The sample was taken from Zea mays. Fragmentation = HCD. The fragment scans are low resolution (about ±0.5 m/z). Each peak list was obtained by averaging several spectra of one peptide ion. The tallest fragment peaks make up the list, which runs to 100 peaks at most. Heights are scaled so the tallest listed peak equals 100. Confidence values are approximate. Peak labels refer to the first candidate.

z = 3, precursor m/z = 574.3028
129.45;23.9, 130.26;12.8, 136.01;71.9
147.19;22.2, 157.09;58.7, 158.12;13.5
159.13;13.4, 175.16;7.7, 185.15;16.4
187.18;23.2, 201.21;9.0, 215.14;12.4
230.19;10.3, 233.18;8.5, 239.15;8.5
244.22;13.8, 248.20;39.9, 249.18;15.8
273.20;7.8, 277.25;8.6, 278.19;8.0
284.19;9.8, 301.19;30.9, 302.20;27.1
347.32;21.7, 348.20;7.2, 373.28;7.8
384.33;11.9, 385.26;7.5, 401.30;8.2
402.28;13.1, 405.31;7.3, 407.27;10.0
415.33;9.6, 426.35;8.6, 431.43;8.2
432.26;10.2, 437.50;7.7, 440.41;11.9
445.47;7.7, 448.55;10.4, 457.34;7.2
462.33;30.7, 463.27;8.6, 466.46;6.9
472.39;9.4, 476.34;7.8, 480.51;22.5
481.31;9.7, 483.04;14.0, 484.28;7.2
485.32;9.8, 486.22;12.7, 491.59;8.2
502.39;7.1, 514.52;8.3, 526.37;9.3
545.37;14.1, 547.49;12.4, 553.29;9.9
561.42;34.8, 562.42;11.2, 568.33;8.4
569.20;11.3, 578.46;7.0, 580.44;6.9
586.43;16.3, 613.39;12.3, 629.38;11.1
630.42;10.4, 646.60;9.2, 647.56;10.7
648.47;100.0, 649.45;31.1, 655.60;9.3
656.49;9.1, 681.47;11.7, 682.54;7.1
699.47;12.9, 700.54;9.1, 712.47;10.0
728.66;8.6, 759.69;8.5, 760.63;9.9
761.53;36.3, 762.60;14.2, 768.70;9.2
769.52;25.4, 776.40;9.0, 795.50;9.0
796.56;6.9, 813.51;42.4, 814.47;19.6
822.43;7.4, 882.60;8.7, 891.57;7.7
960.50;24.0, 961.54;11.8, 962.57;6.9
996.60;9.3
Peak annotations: 147.19 y1+ +K; 248.20 y2+ +T; 347.32 y3+ +V; 462.33 y4+ +D; 561.42 y5+ +V; 648.47 y6+ +S; 761.53 y7+ +L; 185.15 b2+ +AI; 485.32 b4+ +YH; 586.43 b5+ +T; 699.47 b6+ +L; 813.51 b7+ +N; 407.27 b7++; 960.50 b8+ +M[Oxidation]; 230.19 y2-H2O+; 891.57 y8-NH3+; 681.47 b6-H2O+; 795.50 b7-H2O+; 157.09 a2+; 457.34 a4+; 136.01 immonium Y; 463.27 y4+ isotope; 562.42 y5+ isotope; 649.45 y6+ isotope; 762.60 y7+ isotope; 814.47 b7+ isotope; 961.54 b8+ isotope
Assignment: AIYHTLNM[Oxidation]LSVDVTK
Assignment confidence: 0.99
Other contenders: none close
Modified residues: oxidation on M8; Calculated monoisotopic mass: 1719.8866 Da; Residues the ladder does not order: A1-I2, Y3-H4